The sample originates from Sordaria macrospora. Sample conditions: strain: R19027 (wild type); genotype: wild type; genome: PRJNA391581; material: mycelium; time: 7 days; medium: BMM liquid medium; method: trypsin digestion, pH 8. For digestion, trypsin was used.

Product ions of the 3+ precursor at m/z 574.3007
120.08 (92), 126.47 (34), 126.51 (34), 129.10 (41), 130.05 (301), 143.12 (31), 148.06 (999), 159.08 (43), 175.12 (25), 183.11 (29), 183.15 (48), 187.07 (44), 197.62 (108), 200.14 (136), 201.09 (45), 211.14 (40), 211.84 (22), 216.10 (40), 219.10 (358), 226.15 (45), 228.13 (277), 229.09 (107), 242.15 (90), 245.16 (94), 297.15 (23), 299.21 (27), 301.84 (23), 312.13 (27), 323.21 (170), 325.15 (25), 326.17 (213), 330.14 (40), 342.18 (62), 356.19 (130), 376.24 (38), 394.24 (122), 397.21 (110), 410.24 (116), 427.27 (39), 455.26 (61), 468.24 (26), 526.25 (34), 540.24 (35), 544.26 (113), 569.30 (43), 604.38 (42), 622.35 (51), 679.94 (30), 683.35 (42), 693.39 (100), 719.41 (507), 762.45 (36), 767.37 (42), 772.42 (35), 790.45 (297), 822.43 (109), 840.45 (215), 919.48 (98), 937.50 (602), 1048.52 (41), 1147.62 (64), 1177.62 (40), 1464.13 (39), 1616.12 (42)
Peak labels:
- 148.06: y1
- 937.50: y9
- 219.10: y2
- 130.05: y1-H2O
- 228.13: b3
- 840.45: y8
- 326.17: internal PLD
- 323.21: internal PPK
- 200.14: a3
- 356.19: b4
- 394.24: internal PPKA
- 544.26: y5
- 397.21: internal APLD
- 822.43: y8-H2O
- 229.09: internal NN
- 919.48: y9-H2O
- 242.15: internal IQ
- 342.18: internal QVN
- 455.26: b5
- 622.35: internal PKAPLD
- 183.15: internal PL-CO
- 201.09: y2-H2O
- 226.15: internal PK
- 187.07: internal DA
- 159.08: internal DA-CO
- 569.30: b6
- 604.38: internal PPKAPL
- 767.37: b8-NH3
- 683.35: b7
- 330.14: internal NNT
- 1177.62: b12
- 211.14: internal PL
- 216.10: internal NT
- 427.27: a5
- 526.25: y5-H2O
First choice: GGIQVNNTPPKAPLDAE, probability 0.99
Formula: C74H121N21O26; Precursor error: +0.6 ppm; Bonds covered: 10 of 16; Taxon: Sordaria macrospora; Observed mass: 1719.880 Da